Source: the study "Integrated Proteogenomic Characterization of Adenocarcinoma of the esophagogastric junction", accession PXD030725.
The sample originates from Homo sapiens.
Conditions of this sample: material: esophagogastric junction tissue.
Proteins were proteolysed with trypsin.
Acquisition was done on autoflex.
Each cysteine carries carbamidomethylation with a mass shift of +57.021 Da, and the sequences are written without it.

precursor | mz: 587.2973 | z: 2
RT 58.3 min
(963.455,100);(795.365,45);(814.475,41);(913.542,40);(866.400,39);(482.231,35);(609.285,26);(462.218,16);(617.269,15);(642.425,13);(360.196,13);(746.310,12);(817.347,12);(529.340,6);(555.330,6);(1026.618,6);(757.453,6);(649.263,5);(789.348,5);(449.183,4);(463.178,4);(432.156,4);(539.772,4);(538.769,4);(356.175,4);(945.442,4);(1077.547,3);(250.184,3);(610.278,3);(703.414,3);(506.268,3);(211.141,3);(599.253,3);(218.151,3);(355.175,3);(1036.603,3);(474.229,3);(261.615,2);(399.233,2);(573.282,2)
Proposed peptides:
* PLPAWFDEAK (0.99)
Molecular formula: C57H80N12O15 | Error: -5.6 ppm | Intensity explained: 62% | Bond coverage: 7 of 9 | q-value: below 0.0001 | Protein: Tissue alpha-L-fucosidase (FUCA1, P04066) | Position in protein: 48-57 | Taxon: Homo sapiens | Measured neutral mass: 1172.580 Da
Ions assigned:
y(2)+	218.151
y(4)+	462.218
y(5)+	609.285
y(6)+	795.365
y(7)+	866.400
y(8)+	963.455
y(8)++	482.231
y(9)++	538.769
b(2)+	211.141
y(8)-H2O+	945.442
int(PAW)	355.175
int(WFD)	449.183
int(FDEA)	463.178
int(PAWFD)	617.269
int(PAWFDE)	746.310